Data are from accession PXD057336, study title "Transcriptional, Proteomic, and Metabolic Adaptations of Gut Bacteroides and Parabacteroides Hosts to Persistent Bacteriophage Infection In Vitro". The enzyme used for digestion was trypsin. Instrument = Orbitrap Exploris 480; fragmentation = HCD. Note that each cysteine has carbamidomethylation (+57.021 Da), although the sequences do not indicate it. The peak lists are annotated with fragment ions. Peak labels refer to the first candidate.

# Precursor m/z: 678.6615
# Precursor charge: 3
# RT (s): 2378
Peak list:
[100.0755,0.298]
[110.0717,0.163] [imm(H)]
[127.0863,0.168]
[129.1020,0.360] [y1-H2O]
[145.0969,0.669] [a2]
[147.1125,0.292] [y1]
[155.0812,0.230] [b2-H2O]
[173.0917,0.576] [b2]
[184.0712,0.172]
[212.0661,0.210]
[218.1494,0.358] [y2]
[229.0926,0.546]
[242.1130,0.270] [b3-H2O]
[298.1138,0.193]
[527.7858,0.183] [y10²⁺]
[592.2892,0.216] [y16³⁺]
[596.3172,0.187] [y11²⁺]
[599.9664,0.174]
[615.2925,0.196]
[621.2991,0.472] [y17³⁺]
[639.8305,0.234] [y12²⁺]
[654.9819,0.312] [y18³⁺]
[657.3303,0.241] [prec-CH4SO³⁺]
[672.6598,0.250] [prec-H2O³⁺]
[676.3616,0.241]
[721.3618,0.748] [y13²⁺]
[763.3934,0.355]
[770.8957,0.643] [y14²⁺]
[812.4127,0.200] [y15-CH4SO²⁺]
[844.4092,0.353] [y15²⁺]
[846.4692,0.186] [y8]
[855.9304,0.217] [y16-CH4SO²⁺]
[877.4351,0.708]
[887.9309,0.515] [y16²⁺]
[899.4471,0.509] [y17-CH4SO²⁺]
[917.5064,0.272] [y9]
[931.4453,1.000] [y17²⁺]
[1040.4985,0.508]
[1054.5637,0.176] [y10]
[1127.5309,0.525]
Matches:
1. ATSSM[+15.9949]VYSHHAQVSNSIAK | very strong, 99%
Share of listed intensity explained: 70% | Bonds covered: 13 of 18 | Residues the ladder does not order: Q12-I17
Another precursor seems to contribute: NNSYNSSVESVR, charge 2, m/z 678.31; its peaks: b2 = 229.0926; y6 = 676.3616; y7 = 763.3934; y8 = 877.4351; y9 = 1040.4985; y10 = 1127.5309